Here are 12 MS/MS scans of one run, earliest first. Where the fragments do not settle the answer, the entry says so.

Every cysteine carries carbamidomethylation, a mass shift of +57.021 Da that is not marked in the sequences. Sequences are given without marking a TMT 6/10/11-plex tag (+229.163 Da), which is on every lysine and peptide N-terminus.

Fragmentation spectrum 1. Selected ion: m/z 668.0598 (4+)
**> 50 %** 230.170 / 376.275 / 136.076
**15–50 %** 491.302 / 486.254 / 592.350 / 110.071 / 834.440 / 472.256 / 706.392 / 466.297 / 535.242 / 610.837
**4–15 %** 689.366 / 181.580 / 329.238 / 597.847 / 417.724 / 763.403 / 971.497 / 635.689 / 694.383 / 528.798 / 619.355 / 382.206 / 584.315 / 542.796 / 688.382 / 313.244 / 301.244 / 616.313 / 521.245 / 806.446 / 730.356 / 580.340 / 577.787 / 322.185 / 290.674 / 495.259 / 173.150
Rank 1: VHNNS(+79.97)AHIM(+15.99)NNENYNTDK
ID confidence: very strong
Close rivals: nothing close
PTMs: phosphorylation on S5 and oxidation on M9; Monoisotopic mass: 2668.2107 Da; Error: -0.2 ppm; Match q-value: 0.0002; Protein's organism: Plasmodium falciparum
Identified fragments:
110.071	imm. H
136.076	imm. Y
230.170	intact tag
290.674	b3(2+)
301.244	a1
322.185	int AHI
329.238	b1
376.275	y1
382.206	b5-H3PO4(2+)
417.724	b6-H3PO4(2+)
466.297	b2
486.254	b7-H3PO4(2+)
491.302	y2
535.242	b7(2+)
542.796	b8-H3PO4(2+)
580.340	b3
592.350	y3
616.313	b9-H3PO4(2+)
688.382	y4-H2O
689.366	y4-NH3
694.383	b4
706.392	y4
730.356	b11-H3PO4(2+)
763.403	b5-H3PO4
834.440	b6-H3PO4
971.497	b7-H3PO4

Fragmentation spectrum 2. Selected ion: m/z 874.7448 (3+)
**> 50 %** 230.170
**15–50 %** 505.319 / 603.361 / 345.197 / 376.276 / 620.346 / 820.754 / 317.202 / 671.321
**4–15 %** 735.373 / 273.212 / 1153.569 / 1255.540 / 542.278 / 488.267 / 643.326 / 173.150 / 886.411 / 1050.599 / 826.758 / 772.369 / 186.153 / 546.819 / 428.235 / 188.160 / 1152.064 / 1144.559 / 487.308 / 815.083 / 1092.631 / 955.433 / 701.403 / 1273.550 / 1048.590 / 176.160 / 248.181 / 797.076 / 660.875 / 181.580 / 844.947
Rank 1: DM(+15.99)NETNS(+79.97)NADIKDDEK
ID confidence: moderate
Close rivals: DM(+15.99)NET(+79.97)NSNADIKDDEK, very weak
These differ only in where the modification sits.
Identified fragments, assuming the first:
230.170	intact tag
317.202	a1
345.197	b1
376.276	y1
428.235	b2-CH4SO
487.308	y2-H2O
505.319	y2
542.278	b3-CH4SO
546.819	y5(2+)
603.361	y6(2+)
620.346	y3
660.875	y7(2+)
671.321	b4-CH4SO
701.403	int DIKD
735.373	y4
772.369	b5-CH4SO
844.947	y11-H3PO4(2+)
886.411	b6-CH4SO
1092.631	y5

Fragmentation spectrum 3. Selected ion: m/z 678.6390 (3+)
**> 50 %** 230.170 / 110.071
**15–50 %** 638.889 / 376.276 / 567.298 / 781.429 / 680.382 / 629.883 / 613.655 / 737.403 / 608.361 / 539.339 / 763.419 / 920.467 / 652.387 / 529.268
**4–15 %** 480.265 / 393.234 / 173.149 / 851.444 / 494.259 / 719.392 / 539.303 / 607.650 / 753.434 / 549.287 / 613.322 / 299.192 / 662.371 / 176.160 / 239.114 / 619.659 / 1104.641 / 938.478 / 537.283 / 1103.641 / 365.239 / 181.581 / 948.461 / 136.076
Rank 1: YSSLTHS(+79.97)NES(+79.97)YK
ID confidence: strong
Close rivals: YSSLT(+79.97)HSNES(+79.97)YK, very weak
These differ only in where the modification sits.
PTMs: phosphorylation on S7 and phosphorylation on S10; Monoisotopic mass: 2032.8950 Da; Error: +0.1 ppm; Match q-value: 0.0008; Protein's organism: Plasmodium falciparum
Identified fragments, assuming the first:
110.071	imm. H
136.076	imm. Y
230.170	intact tag
239.114	int TH
365.239	a1
376.276	y1
393.234	b1
480.265	b2
494.259	b7-H3PO4(2+)
539.303	a3
539.339	y2
549.287	b3-H2O
567.298	b3
608.361	y3-H3PO4
652.387	a4
662.371	b4-H2O
680.382	b4
737.403	y4-H3PO4
753.434	a5
763.419	b5-H2O
781.429	b5
851.444	y5-H3PO4

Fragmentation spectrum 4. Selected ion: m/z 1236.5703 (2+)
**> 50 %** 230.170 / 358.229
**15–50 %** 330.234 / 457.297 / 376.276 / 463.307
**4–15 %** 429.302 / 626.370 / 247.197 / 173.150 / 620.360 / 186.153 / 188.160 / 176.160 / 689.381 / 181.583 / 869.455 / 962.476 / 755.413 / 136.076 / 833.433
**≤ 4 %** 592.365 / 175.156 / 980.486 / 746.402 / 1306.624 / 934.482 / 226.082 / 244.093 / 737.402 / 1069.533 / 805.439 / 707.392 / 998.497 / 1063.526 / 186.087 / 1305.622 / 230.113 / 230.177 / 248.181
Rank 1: QVYSGS(+79.97)ETQNAENEYSK
ID confidence: moderate
Close rivals: QVYSGSET(+79.97)QNAENEYSK, very weak; QVYS(+79.97)GSETQNAENEYSK, very weak
These differ only in where the modification sits.
Protein's organism: Plasmodium falciparum
Identified fragments, assuming the first:
136.076	imm. Y
186.087	int NA
226.082	int EN-H2O
230.113	int TQ
230.170	intact tag
244.093	int EN
330.234	a1
358.229	b1
376.276	y1
429.302	a2
457.297	b2
463.307	y2
592.365	a3
620.360	b3
626.370	y3
689.381	b4-H2O
707.392	b4
737.402	y4-H2O
746.402	b5-H2O
755.413	y4
833.433	b6-H3PO4
869.455	y5
962.476	b7-H3PO4
980.486	y6-H2O
998.497	y6
1063.526	b8-H3PO4
1069.533	y7
1305.622	b10-H3PO4
1306.624	b10-H3PO4 iso1

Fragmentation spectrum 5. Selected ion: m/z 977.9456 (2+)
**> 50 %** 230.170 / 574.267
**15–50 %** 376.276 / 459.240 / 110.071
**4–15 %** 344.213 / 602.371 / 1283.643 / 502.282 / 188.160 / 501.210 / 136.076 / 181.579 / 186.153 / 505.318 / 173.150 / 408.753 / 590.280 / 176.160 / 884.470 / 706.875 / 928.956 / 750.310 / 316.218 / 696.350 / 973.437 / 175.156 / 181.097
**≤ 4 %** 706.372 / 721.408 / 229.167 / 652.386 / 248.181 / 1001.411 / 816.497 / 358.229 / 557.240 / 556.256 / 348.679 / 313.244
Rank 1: NDDPSTNYS(+79.97)FEK
ID confidence: very strong
Close rivals: nothing close
PTMs: phosphorylation on S9; Monoisotopic mass: 1953.8763 Da; Error: +0.2 ppm; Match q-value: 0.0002; Protein's organism: Plasmodium falciparum
Identified fragments:
136.076	imm. Y
230.170	intact tag
316.218	a1
344.213	b1
376.276	y1
459.240	b2
505.318	y2
556.256	b3-H2O
557.240	b3-NH3
574.267	b3
652.386	y3
721.408	y4-H3PO4
884.470	y5-H3PO4
928.956	precursor-H3PO4(2+)
973.437	b7
1283.643	y9-H3PO4

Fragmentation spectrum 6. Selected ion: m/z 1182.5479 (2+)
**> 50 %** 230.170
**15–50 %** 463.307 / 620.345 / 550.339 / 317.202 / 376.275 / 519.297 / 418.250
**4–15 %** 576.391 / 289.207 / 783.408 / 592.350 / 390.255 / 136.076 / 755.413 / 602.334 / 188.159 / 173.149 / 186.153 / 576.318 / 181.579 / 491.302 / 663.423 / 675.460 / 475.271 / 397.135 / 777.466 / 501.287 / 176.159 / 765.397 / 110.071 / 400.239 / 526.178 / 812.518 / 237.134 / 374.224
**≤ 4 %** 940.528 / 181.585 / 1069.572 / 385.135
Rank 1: STTTYTS(+79.97)EDEYNISSK
ID confidence: weak
Close rivals: STTTYT(+79.97)SEDEYNISSK, weak
These differ only in where the modification sits.
Protein's organism: Plasmodium falciparum
Identified fragments, assuming the first:
136.076	imm. Y
230.170	intact tag
289.207	a1
317.202	b1
376.275	y1
390.255	a2
400.239	b2-H2O
418.250	b2
463.307	y2
491.302	a3
501.287	b3-H2O
519.297	b3
550.339	y3
592.350	a4
602.334	b4-H2O
620.345	b4
663.423	y4
755.413	a5
765.397	b5-H2O
777.466	y5
783.408	b5
940.528	y6
1069.572	y7

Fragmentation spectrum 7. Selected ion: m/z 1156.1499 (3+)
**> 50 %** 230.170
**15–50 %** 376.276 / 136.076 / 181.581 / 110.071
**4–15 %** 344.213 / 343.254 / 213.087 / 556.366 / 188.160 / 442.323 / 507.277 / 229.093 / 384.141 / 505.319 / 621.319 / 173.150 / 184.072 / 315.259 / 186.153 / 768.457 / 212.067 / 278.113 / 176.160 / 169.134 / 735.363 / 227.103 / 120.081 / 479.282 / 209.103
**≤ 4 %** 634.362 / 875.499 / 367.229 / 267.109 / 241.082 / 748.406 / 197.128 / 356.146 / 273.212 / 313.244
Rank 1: NYNNSNDNYNSNNNYYY(+79.97)DYNEEK
ID confidence: very weak
Close rivals: NYNNSNDNYNSNNNYYYDY(+79.97)NEEK, very weak; NYNNS(+79.97)NDNYNSNNNYYYDYNEEK, very weak; NYNNSNDNY(+79.97)NSNNNYYYDYNEEK, very weak
These differ only in where the modification sits.
Identified fragments, assuming the first:
136.076	imm. Y
230.170	intact tag
344.213	b1
376.276	y1
479.282	a2
505.319	y2
507.277	b2
621.319	b3
634.362	y3
735.363	b4
748.406	y4

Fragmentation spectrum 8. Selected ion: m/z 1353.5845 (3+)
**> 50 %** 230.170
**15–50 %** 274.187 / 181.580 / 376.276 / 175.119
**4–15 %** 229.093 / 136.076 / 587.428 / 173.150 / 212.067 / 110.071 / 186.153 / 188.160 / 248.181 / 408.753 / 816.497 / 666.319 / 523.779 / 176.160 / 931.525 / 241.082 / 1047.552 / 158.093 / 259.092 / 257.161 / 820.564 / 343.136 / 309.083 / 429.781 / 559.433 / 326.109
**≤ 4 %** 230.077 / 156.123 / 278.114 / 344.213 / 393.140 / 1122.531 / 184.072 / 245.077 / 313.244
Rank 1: KNDDDNNNNS(+79.97)DNNFCNNNIYNNNIYNDVR
ID confidence: weak
Close rivals: KNDDDNNNNSDNNFCNNNIY(+79.97)NNNIYNDVR, very weak
These differ only in where the modification sits.
Protein's organism: Plasmodium falciparum
Identified fragments, assuming the first:
136.076	imm. Y
158.093	y1-NH3
175.119	y1
230.170	intact tag
257.161	y2-NH3
274.187	y2
343.136	int NNN
393.140	int YND
408.753	b3(2+)
523.779	b5(2+)
559.433	a1
587.428	b1
666.319	y5
816.497	b3
931.525	b4

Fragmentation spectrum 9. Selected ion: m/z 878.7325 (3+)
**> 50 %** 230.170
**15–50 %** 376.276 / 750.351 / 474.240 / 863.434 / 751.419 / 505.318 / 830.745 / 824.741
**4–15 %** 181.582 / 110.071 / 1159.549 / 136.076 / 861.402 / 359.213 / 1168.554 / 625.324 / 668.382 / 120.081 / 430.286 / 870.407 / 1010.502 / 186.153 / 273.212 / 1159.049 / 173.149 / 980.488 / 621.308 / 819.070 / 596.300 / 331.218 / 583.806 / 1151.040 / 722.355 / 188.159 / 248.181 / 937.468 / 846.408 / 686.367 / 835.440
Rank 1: EDFELFRT(+79.97)NENDM(+15.99)YEK
ID confidence: very strong
Close rivals: nothing close
PTMs: phosphorylation on T8 and oxidation on M13; Monoisotopic mass: 2633.1762 Da; Error: -0.2 ppm; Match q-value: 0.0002; Protein's organism: Plasmodium falciparum
Identified fragments:
120.081	imm. F
136.076	imm. Y
230.170	intact tag
331.218	a1
359.213	b1
376.276	y1
474.240	b2
505.318	y2
583.806	b7(2+)
621.308	b3
625.324	b8-H3PO4(2+)
668.382	y3
722.355	a4
750.351	b4
751.419	y4-CH4SO
835.440	a5
861.402	b12-H3PO4(2+)
863.434	b5
980.488	y6-CH4SO
1010.502	b6

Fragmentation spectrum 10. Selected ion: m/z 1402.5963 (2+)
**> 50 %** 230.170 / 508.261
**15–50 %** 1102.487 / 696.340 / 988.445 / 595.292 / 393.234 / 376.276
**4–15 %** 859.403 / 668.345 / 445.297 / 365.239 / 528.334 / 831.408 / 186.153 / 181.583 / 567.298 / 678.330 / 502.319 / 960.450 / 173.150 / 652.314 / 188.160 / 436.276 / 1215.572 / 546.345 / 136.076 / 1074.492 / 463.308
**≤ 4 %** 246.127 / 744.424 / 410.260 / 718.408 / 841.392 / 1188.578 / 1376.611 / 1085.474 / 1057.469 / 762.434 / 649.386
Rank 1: YDSTYENICIDNES(+79.97)FT(+79.97)SK
ID confidence: weak
Close rivals: YDSTYENICIDNES(+79.97)FTS(+79.97)K, weak
These differ only in where the modification sits.
Protein's organism: Plasmodium falciparum
Identified fragments, assuming the first:
136.076	imm. Y
230.170	intact tag
365.239	a1
376.276	y1
393.234	b1
445.297	y2-H2O
463.308	y2
508.261	b2
546.345	y3-H3PO4
567.298	a3
595.292	b3
668.345	a4
678.330	b4-H2O
696.340	b4
831.408	a5
841.392	b5-H2O
859.403	b5
960.450	a6
988.445	b6
1074.492	a7
1102.487	b7
1215.572	b8

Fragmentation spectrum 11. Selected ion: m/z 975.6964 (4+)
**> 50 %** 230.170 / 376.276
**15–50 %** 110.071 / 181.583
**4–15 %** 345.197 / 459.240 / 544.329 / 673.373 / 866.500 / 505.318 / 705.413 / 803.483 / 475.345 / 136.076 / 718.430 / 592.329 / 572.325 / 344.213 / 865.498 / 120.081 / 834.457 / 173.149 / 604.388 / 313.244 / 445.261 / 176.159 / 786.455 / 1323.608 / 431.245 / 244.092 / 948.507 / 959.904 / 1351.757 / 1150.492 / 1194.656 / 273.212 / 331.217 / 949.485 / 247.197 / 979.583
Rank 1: NTFLENEEDHNDDNS(+79.97)SELHGVSEIFNEVK
ID confidence: weak
Close rivals: NTFLENEEDHNDDNSS(+79.97)ELHGVSEIFNEVK, weak
These differ only in where the modification sits.
Protein's organism: Plasmodium falciparum
Identified fragments, assuming the first:
110.071	imm. H
120.081	imm. F
230.170	intact tag
344.213	b1
376.276	y1
445.261	b2
475.345	y2
592.329	b3
604.388	y3
705.413	b4
718.430	y4
834.457	b5
865.498	y5
948.507	b6
1194.656	y8

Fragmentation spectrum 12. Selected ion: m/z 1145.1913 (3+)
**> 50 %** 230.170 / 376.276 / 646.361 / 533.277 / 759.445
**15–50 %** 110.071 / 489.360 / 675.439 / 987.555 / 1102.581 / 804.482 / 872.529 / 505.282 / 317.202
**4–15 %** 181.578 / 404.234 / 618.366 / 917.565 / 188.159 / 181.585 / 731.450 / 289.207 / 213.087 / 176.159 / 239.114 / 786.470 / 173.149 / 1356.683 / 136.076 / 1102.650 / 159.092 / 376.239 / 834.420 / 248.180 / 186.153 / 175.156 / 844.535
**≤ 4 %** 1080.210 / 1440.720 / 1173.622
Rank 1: SSELLLDDAS(+79.97)NTHS(+79.97)NNEDNALEWLK
ID confidence: weak
Close rivals: SSELLLDDAS(+79.97)NT(+79.97)HSNNEDNALEWLK, very weak; SSELLLDDASNT(+79.97)HS(+79.97)NNEDNALEWLK, very weak
These differ only in where the modification sits.
Protein's organism: Plasmodium falciparum
Identified fragments, assuming the first:
110.071	imm. H
159.092	imm. W
230.170	intact tag
239.114	int TH
289.207	a1
317.202	b1
376.239	a2
376.276	y1
404.234	b2
489.360	y2
505.282	a3
533.277	b3
618.366	a4
646.361	b4
675.439	y3
731.450	a5
759.445	b5
786.470	y4-H2O
804.482	y4
844.535	a6
872.529	b6
917.565	y5
987.555	b7
1102.581	b8
1102.650	y7
1173.622	b9
1356.683	b11-H3PO4

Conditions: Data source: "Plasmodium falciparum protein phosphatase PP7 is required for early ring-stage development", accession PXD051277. Taxon: Plasmodium falciparum 3D7. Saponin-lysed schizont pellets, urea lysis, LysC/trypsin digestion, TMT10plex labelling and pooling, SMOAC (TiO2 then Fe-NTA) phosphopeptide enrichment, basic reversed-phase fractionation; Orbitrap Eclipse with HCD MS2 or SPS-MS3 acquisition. Sample conditions: strain: 3D7 DiCre PP7-HA:loxP; material: schizonts (saponin-lysed parasite pellet); medium: RPMI 1640 with Albumax II in human erythrocytes; extract: SMOAC phosphopeptide enrichment, basic reversed-phase fractionation; tmt channels: vehicle (DMSO) vs rapamycin-induced PP7 disruption, 5 each; fraction: fraction 4. Cleavage enzyme: trypsin. The measurements used Orbitrap Eclipse as the mass spectrometer and HCD for fragmentation.